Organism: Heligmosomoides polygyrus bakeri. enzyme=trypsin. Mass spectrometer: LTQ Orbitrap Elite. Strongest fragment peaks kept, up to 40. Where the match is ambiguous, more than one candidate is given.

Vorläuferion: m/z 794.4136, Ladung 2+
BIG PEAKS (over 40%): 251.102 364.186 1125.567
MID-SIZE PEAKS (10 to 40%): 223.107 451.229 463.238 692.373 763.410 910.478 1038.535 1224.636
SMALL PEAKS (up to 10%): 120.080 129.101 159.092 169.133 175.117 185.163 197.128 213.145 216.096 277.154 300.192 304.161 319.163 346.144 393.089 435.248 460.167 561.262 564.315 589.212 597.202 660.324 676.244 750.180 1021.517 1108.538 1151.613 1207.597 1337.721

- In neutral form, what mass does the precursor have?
  It is 1586.813 Da, since (m/z − 1.00728) × 2 gives that value.

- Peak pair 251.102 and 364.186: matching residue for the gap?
  The separation is 113.084, consistent with leucine or isoleucine (L/I) at residue mass 113.084.

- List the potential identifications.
  SYLVSQFAQIFER 99%

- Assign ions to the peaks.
  y1 175.117; y2 304.161; y3 451.229; y4 564.315; y5 692.373; y6 763.410; y7 910.478; y8 1038.535; y9 1125.567; y10 1224.636; y11 1337.721; b2 251.102; b3 364.186; y8-NH3 1021.517; y9-NH3 1108.538; a2 223.107; internal-SQ 216.096; internal-YL 277.154; internal-LVS 300.192; imm F 120.080

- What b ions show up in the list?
  b2 and b3.

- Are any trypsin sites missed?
  None were missed.

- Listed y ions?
  y1, y2, y3, y4, y5, y6, y7, y8, y9, y10 and y11.